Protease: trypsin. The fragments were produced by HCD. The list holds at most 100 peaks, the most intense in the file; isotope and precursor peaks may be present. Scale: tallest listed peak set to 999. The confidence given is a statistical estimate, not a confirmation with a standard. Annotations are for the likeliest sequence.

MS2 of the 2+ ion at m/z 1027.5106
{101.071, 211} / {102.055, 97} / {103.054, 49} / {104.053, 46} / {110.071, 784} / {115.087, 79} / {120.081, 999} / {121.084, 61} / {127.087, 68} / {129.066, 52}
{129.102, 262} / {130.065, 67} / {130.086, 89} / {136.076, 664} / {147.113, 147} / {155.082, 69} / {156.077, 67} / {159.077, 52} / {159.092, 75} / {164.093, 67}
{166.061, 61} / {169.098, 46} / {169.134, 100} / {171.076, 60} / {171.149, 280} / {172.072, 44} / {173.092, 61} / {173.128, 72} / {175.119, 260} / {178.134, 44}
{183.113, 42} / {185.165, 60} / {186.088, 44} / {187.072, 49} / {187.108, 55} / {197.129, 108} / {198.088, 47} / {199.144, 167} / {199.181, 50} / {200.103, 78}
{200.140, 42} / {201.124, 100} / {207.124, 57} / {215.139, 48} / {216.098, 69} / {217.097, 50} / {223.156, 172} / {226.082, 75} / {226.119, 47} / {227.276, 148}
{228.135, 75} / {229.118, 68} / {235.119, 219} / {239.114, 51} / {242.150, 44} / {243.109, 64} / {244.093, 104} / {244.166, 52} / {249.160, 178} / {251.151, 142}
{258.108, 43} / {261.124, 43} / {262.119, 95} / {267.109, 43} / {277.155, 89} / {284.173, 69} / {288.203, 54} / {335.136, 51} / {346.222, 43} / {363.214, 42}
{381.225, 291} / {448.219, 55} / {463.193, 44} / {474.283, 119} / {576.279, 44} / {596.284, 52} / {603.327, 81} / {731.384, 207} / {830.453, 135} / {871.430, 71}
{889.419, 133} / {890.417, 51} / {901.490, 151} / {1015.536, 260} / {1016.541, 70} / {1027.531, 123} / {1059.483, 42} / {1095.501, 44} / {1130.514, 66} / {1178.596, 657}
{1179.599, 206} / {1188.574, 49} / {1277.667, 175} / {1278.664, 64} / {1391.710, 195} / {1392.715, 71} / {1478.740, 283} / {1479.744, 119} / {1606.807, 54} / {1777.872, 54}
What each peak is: y1 175.12, y2 288.20, y3 474.28, y4 603.33, y5 731.38, y6 830.45, y7 901.49, y8 1015.54, y9 1178.60, y10 1277.67, y11 1391.71, y12 1478.74, y13 1606.81, y15 1777.87, b2 277.16, b4 448.22, b5 576.28, a2 249.16, int(YGN) 335.14, int(YGNQ) 463.19, immonium Q 101.07, immonium E 102.06, immonium Y 136.08, immonium W 159.09, y8 M+1 1016.54, y9 M+1 1179.60, y10 M+1 1278.66, y11 M+1 1392.72, y12 M+1 1479.74
Assignment: LYGNQSNVYNAVQEWLR
Confidence in the match: very strong, 99%
Mods: none | Formula: C92H136N26O28 | Calculated monoisotopic mass: 2053.0017 Da | Intensity explained: 39% | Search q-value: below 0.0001 | Observed mass: 2053.007 Da | Order taken from the database: L1-Y2, G3-N4